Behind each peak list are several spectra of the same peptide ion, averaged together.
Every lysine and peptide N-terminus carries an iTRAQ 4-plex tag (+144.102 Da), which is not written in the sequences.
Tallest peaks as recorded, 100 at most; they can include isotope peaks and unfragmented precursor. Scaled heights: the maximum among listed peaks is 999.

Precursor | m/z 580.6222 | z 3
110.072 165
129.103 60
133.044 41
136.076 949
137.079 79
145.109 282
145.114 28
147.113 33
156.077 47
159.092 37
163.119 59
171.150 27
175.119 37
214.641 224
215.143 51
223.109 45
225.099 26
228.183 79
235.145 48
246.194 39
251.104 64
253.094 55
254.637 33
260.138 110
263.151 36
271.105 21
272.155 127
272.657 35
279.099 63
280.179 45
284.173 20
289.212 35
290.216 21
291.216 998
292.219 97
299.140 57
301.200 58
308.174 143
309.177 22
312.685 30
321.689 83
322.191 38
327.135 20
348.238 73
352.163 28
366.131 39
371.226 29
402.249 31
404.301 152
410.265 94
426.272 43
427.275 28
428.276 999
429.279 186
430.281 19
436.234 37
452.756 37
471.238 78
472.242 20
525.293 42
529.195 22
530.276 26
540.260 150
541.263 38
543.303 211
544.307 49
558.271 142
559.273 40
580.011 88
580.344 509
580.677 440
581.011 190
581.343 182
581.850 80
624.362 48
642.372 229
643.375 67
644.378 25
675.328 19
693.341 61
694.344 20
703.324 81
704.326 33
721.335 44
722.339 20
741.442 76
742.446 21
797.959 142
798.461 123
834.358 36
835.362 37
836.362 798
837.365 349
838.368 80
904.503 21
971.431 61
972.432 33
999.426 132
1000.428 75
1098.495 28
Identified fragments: y1 +K (291.216) | y2 +H (428.276) | y2^2+ (214.641) | y3 +D (543.303) | y3^2+ (272.155) | y4 +V (642.372) | y4^2+ (321.689) | y5 +V (741.442) | y5^2+ (371.226) | y6 +Y (904.503) | y6^2+ (452.756) | b1 +Y (308.174) | b2 +Y (471.238) | b3 +S (558.271) | b4 +Y (721.335) | b5 +D (836.362) | b6 +Y (999.426) | b7 +V (1098.495) | y2-H2O (410.265) | y3-H2O (525.293) | y3-H2O^2+ (263.151) | y4-H2O (624.362) | y4-H2O^2+ (312.685) | b3-H2O (540.260) | b4-H2O (703.324) | a1 (280.179) | a3 (530.276) | a4 (693.341) | a6 (971.431) | internal-YS-CO (223.109) | internal-DH-CO (225.099) | internal-YS (251.104) | internal-DH (253.094) | internal-YD (279.099) | internal-VDH (352.163) | internal-SYD (366.131) | internal-YSYD (529.195) | imm H (110.072) | imm Y (136.076) | cleaved tag (145.109) | imm Y isotope (137.079) | y2^2+ isotope (215.143) | y3^2+ isotope (272.657) | y1 isotope (292.219) | b1 isotope (309.177) | y4^2+ isotope (322.191) | y2 isotope (429.279) | y2 2nd isotope (430.281) | b2 isotope (472.242) | b3-H2O isotope (541.263) | y3 isotope (544.307) | b3 isotope (559.273) | y4 isotope (643.375) | y4 2nd isotope (644.378) | a4 isotope (694.344) | b4-H2O isotope (704.326) | b4 isotope (722.339) | y5 isotope (742.446) | b5 isotope (837.365) | b5 2nd isotope (838.368) | a6 isotope (972.432) | b6 isotope (1000.428)
Call: YYSYDYVVDHK
Probability correct: 0.99
Alternatives: n/a
Monoisotopic mass: 1738.8446 Da | Explained intensity: 72% | Backbone bonds with an ion: 10 of 10 | Stretches of unproven order: none

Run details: Organism of origin: Plasmodium falciparum. Fragmentation method: HCD.